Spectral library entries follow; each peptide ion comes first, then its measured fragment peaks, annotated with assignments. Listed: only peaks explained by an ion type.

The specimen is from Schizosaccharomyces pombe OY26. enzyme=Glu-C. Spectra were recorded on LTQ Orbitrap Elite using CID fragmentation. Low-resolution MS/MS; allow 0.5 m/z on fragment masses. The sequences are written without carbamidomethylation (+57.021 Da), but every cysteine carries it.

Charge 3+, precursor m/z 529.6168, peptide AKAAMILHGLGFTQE
276.08 : 2 y2
377.12 : 2 y3
432.08 : 17 b13-H2O+++
474.76 : 13 b14-H2O+++
586.46 : 3 b6
606.04 : 73 b12++
647.59 : 31 b13-H2O++
656.56 : 51 b13++
699.37 : 3 b7
711.66 : 20 b14-H2O++
720.60 : 100 b14++
Posterior probability: 99%

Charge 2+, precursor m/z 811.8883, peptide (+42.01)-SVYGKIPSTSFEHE
285.24 : 3 y2
364.14 : 3 a3
392.18 : 9 b3
449.23 : 9 b4
450.31 : 3 b4 13C
561.39 : 5 y4
577.26 : 4 b5
648.33 : 3 y5
662.40 : 4 a6
672.44 : 19 b6-H2O
690.42 : 35 b6
691.38 : 11 b6 13C
698.04 : 4 y12++
738.73 : 12 b13++ or y13-H2O++
749.30 : 3 y6
836.41 : 4 y7
915.43 : 12 y8-H2O
916.40 : 6 y8-H2O 13C
933.47 : 100 y8
934.46 : 35 y8 13C
1028.49 : 3 y9-H2O
1046.51 : 23 y9
1047.50 : 9 y9 13C
1174.65 : 3 y10
1231.65 : 12 y11
1338.77 : 6 b12
1339.96 : 4 b12 13C
Posterior probability: 99%

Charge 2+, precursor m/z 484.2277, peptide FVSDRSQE
147.99 : 2 y1
219.12 : 34 a2
247.12 : 20 b2
519.30 : 2 y4
634.35 : 5 y5
703.30 : 2 y6-H2O
704.33 : 8 y6-NH3
721.38 : 100 y6
722.35 : 21 y6 13C
820.40 : 9 y7 or b7
Posterior probability: 99%

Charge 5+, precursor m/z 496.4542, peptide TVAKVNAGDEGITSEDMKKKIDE
173.06 : 7 a2
201.03 : 6 b2
428.91 : 3 b9++
442.14 : 27 y11+++
446.30 : 5 y7++
521.93 : 16 b11++
612.19 : 24 y10++
614.34 : 3 y5-H2O
656.39 : 5 a7
662.69 : 100 y11++
719.07 : 3 y12++
Posterior probability: 99%